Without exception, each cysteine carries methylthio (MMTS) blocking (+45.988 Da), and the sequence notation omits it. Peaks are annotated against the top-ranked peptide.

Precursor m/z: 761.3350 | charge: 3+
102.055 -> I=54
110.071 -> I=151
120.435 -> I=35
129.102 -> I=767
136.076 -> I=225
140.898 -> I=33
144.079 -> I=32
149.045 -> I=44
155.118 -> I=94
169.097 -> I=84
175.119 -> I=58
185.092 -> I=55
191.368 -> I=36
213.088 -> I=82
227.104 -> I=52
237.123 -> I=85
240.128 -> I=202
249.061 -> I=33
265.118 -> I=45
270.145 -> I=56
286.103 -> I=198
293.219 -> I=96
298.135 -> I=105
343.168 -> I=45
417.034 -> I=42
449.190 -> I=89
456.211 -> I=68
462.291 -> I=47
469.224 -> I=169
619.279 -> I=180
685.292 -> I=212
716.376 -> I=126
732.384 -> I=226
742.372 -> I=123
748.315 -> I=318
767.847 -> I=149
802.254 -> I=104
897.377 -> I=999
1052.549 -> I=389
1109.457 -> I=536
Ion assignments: 102.055 [imm(E)], 136.076 [imm(Y)], 155.118 [b1+], 169.097 [internal PA], 175.119 [y1+], 185.092 [internal PD-CO], 213.088 [internal PD], 227.104 [internal EP], 270.145 [b2+], 449.190 [y7++], 456.211 [b4+], 469.224 [y3+], 619.279 [b5+], 685.292 [y5+], 748.315 [b6+], 767.847 [y13++], 897.377 [y7+], 1109.457 [y9+]
Sequences that fit:
  (+26)-KDGEYEPAEKPDPDTDYMR (confidence 0.65)

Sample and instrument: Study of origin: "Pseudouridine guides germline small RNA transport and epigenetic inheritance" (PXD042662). Origin (species): Arabidopsis thaliana. The sample: extract: anti-GFP immunoprecipitation. The enzyme used for digestion was trypsin. Acquisition instrument: Orbitrap Exploris 480.